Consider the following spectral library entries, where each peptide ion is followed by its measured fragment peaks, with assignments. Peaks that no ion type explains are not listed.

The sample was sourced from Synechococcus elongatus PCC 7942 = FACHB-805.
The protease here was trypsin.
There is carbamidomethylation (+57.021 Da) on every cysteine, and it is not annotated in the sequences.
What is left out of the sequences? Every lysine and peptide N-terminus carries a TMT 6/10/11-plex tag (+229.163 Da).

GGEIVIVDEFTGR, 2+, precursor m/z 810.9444
(1334.696,82) <y12>
(1148.631,140) <y10>
(1141.630,160) <b9>
(1035.548,194) <y9>
(1012.589,387) <b8>
(936.478,156) <y8>
(897.561,157) <b7>
(823.395,108) <y7>
(801.936,81) <precursor-H2O++>
(798.493,504) <b6>
(724.326,101) <y6>
(685.408,831) <b5>
(657.415,102) <a5>
(609.299,999) <y5>
(591.289,137) <y5-H2O>
(586.340,535) <b4>
(558.345,132) <a4>
(480.257,329) <y4>
(473.256,636) <b3>
(445.261,212) <a3>
(344.214,86) <b2>
(328.187,73) <int IVD>
(316.162,148) <y3-NH3>
(287.192,137) <b1>
(245.077,78) <int DE>
(232.141,108) <y2>
(230.171,754) <tag ion>
(215.114,91) <y2-NH3>
(175.119,472) <y1>
(158.093,237) <y1-NH3>
(120.081,389) <imm F>
(112.087,128) <imm R-NH3>
Match confidence: very strong, 99%

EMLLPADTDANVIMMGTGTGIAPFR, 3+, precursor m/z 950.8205
(1400.694,64) <b11>
(1351.688,155) <y13>
(1286.651,40) <b10>
(1238.603,180) <y12>
(1215.614,56) <b9>
(1107.562,129) <y11>
(1100.587,29) <b8>
(999.539,118) <b7>
(976.522,213) <y10>
(958.510,28) <y10-H2O>
(919.500,58) <y9>
(884.512,98) <b6>
(818.452,94) <y8>
(761.431,39) <y7>
(716.422,999) <b4>
(688.426,44) <a4>
(660.384,68) <y6>
(603.337,345) <b3>
(575.343,44) <a3>
(571.236,59) <int PADTDA>
(500.199,222) <int PADTD>
(490.278,132) <y4>
(490.253,98) <b2>
(473.251,45) <y4-NH3>
(419.240,164) <y3>
(403.146,26) <int ADTD>
(402.214,104) <y3-NH3>
(385.172,38) <int PADT>
(359.213,55) <b1>
(284.124,151) <int PAD>
(245.129,26) <int PF>
(230.170,142) <tag ion>
(217.082,42) <int DT>
(214.119,26) <int NV>
(186.124,32) <int NV-CO>
(186.088,29) <int AN>
(175.119,191) <y1>
(169.097,60) <int PA>
(158.093,26) <y1-NH3>
(141.102,34) <int PA-CO>
(120.081,40) <imm F>
Match confidence: very strong, 99%